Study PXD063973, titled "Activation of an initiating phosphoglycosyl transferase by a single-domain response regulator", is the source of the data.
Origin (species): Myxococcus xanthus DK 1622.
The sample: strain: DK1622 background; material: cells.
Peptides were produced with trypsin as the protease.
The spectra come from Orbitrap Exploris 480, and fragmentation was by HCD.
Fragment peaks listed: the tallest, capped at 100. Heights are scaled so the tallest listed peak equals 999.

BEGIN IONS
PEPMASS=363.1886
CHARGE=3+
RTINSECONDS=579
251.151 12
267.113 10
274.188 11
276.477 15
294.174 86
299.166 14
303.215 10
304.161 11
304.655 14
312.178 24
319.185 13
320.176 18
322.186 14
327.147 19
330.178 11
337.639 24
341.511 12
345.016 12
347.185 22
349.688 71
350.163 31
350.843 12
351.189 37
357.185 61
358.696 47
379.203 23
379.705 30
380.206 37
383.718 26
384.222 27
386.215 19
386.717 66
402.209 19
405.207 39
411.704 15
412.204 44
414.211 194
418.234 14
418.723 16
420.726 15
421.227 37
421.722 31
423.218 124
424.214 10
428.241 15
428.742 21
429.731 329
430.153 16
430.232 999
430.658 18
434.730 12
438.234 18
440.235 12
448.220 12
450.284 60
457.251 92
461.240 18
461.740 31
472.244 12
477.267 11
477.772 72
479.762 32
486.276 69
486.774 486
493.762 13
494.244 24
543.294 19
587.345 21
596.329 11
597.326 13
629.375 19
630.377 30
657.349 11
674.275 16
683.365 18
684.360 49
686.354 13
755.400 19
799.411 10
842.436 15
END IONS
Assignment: ELEEHFRK (0.99)
Modifications: none
Molecular formula: C48H74N14O15
Precursor mass error: -1.7 ppm
Bonds covered: 6 of 7
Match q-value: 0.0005
From protein: Long-chain-fatty-acid CoA ligase (MXAN_1528, Q1DC43)
Position in protein: 1056-1063
Species: Myxococcus xanthus
Measured neutral mass: 1086.544 Da
Order taken from the database: R7-K8
Explained peaks: 303.215 (y2) | 450.284 (y3) | 587.345 (y4) | 294.174 (y4(2+)) | 358.696 (y5(2+)) | 423.218 (y6(2+)) | 479.762 (y7(2+)) | 320.176 (y7(3+)) | 349.688 (y5-H2O(2+)) | 414.211 (y6-H2O(2+)) | 357.185 (prec-H2O(3+))